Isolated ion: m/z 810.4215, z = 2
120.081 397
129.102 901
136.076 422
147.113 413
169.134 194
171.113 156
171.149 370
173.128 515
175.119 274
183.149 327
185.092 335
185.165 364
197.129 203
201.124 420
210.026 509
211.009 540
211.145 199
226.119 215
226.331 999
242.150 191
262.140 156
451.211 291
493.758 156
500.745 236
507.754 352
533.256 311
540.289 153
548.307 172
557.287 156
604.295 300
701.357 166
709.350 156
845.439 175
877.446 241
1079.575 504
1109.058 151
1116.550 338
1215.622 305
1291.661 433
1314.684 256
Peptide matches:
1) SLQPDPSSFISGSVAK | 0.90
Mass error: +5.1 ppm | Explained intensity: 31% | Cleavages seen: 5 of 15 | Source protein: Similar to RalBP1 associated Eps domain containing protein 2 (RalBP1-interacting protein 2) (Predicted) (Reps2, A6K2P2) | Residues: 280-295 | Measured neutral mass: 1618.828 Da
What each peak is:
147.113  y(1)
548.307  y(6)
1079.575  y(11)
540.289  y(11)++
1291.661  y(13)
201.124  b(2)
129.102  y(1)-H2O
701.357  y(14)-H2O++
173.128  a(2)
120.081  immonium F

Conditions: Taxon: Rattus norvegicus. The study asks how androgen deprivation by orchiectomy changes the visual cortex proteome of male Brown Norway rats. It also tests whether brain-targeted estradiol delivery from DHED prodrug eye drops reverses these changes. The discovery comparison is intact (naive) versus orchiectomized rats, n=5 each; a second set compares orchiectomized rats given DHED or vehicle eye drops for 21 days. Sample conditions: strain: Brown Norway; material: visual cortex. Protease for the digest: trypsin. Run on Orbitrap Exploris 480.